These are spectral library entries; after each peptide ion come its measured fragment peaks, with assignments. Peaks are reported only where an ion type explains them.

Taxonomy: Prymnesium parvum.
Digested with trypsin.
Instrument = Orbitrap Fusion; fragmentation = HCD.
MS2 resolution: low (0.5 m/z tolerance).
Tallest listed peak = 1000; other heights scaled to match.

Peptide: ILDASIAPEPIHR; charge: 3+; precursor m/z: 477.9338
	175.16[204] = y1+
	199.20[706] = a2+
	227.11[336] = b2+
	261.63[66] = y4++
	274.10[260] = y7+++
	312.18[142] = y2+
	342.28[89] = b3+
	374.77[141] = y6++
	391.27[381] = b8++
	482.25[90] = b5-H2O+
	500.26[72] = b5+
	522.37[816] = y4+
	748.43[1000] = y6+
	819.43[488] = y7+
	932.63[77] = y8+
Conf.: 99%

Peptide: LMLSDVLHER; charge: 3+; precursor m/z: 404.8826
	110.20[93] = immonium H
	158.06[64] = y1-NH3+
	175.13[372] = y1+
	217.17[1000] = a2+
	227.07[31] = b2-H2O+
	245.14[154] = b2+
	304.14[198] = y2+
	327.20[38] = y5++
	387.17[110] = b7++
	441.17[475] = y3+
	554.28[460] = y4+
	653.31[436] = y5+
	751.37[45] = y6-NH3+
	768.47[200] = y6+
	855.40[573] = y7+
	856.26[35] = y7+ 13C
	968.41[68] = y8+
Conf.: 99%